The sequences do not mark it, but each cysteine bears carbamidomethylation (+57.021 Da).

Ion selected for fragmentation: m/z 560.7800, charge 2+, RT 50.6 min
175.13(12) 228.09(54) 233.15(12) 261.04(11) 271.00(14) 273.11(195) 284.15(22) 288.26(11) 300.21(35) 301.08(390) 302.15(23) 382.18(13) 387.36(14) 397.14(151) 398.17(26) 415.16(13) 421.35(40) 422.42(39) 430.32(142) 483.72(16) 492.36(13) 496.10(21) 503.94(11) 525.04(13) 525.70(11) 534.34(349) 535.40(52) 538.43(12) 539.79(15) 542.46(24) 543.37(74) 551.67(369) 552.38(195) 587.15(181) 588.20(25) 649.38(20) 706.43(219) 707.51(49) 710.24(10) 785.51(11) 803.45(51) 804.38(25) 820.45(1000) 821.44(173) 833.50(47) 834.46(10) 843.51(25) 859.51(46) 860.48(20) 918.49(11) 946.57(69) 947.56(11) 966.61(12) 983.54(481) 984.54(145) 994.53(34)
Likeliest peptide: HYNGDFVIR (very high, 99%)
PTMs: none
Formula: C51H73N15O14
Explained intensity: 80%
Bond coverage: 7 of 8
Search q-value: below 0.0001
Precursor neutral mass: 1119.545 Da
Residues the ladder does not order: F6-V7
Marked peaks: y7 = 820.45; y8 = 983.54; b2 = 301.08; precursor-H2O++ = 551.67; y4 = 534.34; y6 = 706.43; a2 = 273.11; b5 = 587.15; y7 M+1 = 821.44; b3-H2O = 397.14; y8 M+1 = 984.54; b8 = 946.57; y4 M+1 = 535.40; y7-NH3 = 803.45; y6 M+1 = 707.51; b7 = 833.50; b5 M+1 = 588.20; y7-NH3 M+1 = 804.38; b2-NH3 = 284.15; y5 = 649.38; b8 M+1 = 947.56; b7 M+1 = 834.46

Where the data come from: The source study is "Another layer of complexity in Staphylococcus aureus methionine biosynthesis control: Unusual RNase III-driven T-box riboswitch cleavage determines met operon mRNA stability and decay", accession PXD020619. The sample originates from Staphylococcus aureus subsp. aureus str. Newman. The protease here was trypsin. Ion dissociation was performed by CID. Fragments were measured at unit resolution, so match them within 0.5 m/z.